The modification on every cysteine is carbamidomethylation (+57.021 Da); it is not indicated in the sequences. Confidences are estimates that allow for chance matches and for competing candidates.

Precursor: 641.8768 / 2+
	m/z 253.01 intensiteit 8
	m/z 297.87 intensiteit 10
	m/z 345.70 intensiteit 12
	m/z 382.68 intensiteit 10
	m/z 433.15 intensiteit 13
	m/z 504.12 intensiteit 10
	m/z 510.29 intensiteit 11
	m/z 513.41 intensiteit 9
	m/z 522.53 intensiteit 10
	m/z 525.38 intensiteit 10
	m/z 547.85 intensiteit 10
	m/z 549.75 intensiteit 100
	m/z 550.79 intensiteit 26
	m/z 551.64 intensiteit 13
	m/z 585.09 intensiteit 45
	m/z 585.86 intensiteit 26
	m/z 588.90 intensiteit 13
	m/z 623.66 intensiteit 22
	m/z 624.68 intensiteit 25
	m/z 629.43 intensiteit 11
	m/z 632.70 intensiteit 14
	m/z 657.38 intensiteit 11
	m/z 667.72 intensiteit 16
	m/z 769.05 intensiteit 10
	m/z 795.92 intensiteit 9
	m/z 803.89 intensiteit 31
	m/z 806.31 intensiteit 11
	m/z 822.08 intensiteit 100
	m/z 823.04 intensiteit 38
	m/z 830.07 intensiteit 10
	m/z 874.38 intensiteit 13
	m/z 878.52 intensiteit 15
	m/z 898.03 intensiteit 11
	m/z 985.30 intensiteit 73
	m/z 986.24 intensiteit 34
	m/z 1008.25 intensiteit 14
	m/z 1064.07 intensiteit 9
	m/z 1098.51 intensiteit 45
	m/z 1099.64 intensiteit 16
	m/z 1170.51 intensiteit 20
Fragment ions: 822.08 is y_7, 985.30 is y_8, 1098.51 is y_9, 549.75 is y_9(2+), 585.09 is y_10(2+), 297.87 is b_3, 1008.25 is b_9, 433.15 is a_4, 632.70 is prec-H2O(2+), 823.04 is y_7 M+1, 986.24 is y_8 M+1, 1099.64 is y_9 M+1
First choice: IALYGVDYLKK
Confidence: secure, 99%
PTMs: none | Calculated mass: 1281.7333 Da | Mass error: +4.5 ppm | Cleavages seen: 5 of 10 | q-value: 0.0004 | From protein: Formate acetyltransferase (C8U37_10680, A0A2T5IM95)

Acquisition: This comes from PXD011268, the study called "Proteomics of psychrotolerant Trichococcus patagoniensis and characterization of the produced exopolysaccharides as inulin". Taxonomy: Trichococcus patagoniensis. Recorded for this sample: strain: DSM 18806T; material: cells; treatment: growth at 0 °C; extract: French press lysate, in-gel tryptic digest; fraction: gel slice b. Digest: trypsin. Instrument and fragmentation method: LTQ Orbitrap, CID. Low-resolution MS/MS; allow 0.5 m/z on fragment masses.